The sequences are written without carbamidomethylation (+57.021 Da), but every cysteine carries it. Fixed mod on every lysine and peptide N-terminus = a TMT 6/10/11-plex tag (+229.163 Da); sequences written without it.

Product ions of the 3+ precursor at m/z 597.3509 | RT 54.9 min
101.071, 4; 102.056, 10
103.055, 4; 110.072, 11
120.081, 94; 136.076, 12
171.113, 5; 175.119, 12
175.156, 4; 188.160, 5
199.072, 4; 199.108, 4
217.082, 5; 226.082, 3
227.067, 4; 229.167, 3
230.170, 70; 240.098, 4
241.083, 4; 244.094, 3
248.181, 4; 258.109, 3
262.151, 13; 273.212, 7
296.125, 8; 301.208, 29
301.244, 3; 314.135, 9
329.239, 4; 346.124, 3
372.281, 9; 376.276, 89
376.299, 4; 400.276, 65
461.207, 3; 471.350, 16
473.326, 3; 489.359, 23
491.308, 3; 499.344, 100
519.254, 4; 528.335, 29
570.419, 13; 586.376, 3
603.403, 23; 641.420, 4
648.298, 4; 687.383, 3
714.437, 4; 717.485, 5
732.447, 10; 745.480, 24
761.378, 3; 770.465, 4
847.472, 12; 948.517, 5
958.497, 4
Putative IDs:
  AVVVFPTDENLK	99%
Chemical formula: C77[13C]8H138N16[15N]2O23
Calculated mass: 1789.0391 Da
Backbone bonds with an ion: 10 of 11
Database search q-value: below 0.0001
From protein: Heterogeneous nuclear ribonucleoprotein U (hnrnpub, Q5RHQ7)
Residues: 520-531
Organism: Danio rerio
Annotation:
mz,ion
102.056,immonium E
120.081,immonium F
171.113,PT-CO internal
199.072,TD-H2O internal
199.108,PT internal
217.082,TD internal
226.082,EN-H2O internal
230.170,intact tag
244.094,EN internal
273.212,a1
296.125,PTD-H2O internal
301.208,b1
314.135,PTD internal
346.124,TDE internal
372.281,a2
376.276,y1
400.276,b2
461.207,FPTD internal
471.350,a3
489.359,y2
499.344,b3
586.376,y3-NH3
603.403,y3
687.383,y10-NH3^2
714.437,y4-H2O
717.485,a5
732.447,y4
745.480,b5
847.472,y5
948.517,y6
Further peaks fit a co-eluting peptide: VAQLEEQLEQESR (3+), giving y1 175.119, y2 262.151, y4 519.254, b3 528.335, b4 641.420, y5 648.298, y6 761.378, b5 770.465

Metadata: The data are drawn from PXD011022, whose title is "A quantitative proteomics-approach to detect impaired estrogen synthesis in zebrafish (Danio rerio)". The origin of the sample is Danio rerio. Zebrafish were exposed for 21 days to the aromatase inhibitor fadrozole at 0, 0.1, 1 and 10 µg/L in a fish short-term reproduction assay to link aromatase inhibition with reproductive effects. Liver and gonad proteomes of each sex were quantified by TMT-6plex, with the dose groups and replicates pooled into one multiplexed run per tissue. The sample: material: testis; time: 21 days exposure. Enzyme: trypsin. What were the spectra measured on? Q Exactive.